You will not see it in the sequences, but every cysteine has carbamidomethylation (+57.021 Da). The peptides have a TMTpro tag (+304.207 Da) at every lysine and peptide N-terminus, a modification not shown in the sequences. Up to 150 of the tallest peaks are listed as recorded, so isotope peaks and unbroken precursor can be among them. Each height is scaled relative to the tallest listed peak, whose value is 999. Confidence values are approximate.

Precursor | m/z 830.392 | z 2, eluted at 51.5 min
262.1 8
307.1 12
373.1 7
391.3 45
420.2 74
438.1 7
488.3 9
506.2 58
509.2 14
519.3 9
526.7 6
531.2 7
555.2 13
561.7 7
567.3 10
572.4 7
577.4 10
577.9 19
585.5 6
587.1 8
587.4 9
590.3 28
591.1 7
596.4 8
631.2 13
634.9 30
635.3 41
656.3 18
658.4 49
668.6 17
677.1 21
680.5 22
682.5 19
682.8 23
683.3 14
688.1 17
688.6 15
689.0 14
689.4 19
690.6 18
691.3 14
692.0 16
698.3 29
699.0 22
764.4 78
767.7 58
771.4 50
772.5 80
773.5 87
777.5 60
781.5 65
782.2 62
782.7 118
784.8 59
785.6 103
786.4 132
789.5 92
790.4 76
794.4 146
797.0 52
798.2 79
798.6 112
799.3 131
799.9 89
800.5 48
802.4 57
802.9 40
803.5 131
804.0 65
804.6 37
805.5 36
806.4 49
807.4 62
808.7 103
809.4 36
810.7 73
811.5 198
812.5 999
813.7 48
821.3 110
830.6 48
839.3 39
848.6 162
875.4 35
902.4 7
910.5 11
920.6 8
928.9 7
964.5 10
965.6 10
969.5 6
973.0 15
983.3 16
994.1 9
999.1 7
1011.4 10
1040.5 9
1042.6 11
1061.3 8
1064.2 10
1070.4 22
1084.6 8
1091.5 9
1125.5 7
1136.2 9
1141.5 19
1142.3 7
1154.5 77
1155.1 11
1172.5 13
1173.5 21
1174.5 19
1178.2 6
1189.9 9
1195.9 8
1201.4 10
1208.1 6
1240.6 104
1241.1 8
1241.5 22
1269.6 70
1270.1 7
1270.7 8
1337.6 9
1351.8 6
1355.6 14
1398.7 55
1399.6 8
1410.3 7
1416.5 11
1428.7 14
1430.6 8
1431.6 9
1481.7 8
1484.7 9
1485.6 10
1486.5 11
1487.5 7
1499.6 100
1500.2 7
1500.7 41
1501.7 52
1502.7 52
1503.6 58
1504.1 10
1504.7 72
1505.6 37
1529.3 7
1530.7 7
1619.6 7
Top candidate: DVASSAGFDDESR
Confidence: fairly confident
Formula: C62[13C]7H107N17[15N]2O28; Calculated mass: 1658.7708 Da; Bond coverage: 6 of 12; Protein: ANTAR domain-containing protein (KY5_7909c, A0A291QN21); Protein positions: 201-213; Protein's organism: Streptomyces formicae
Ions assigned: 391.3 y3 | 420.2 b1 | 506.2 y4 | 590.3 b3 | 764.4 b5 | 821.3 p-H2O^2+ | 1070.4 y10 | 1154.5 b9 | 1240.6 y12 | 1269.6 b10 | 1398.7 b11 | 1399.6 b11 isotope

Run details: The specimen is from Streptomyces formicae. Recorded for this sample: material: whole-cell biomass; medium: SFM agar; time: 5 days growth. The enzyme used for digestion was trypsin. Fragmentation by CID; spectra measured on Orbitrap Eclipse. MS2 resolution: low (0.5 m/z tolerance).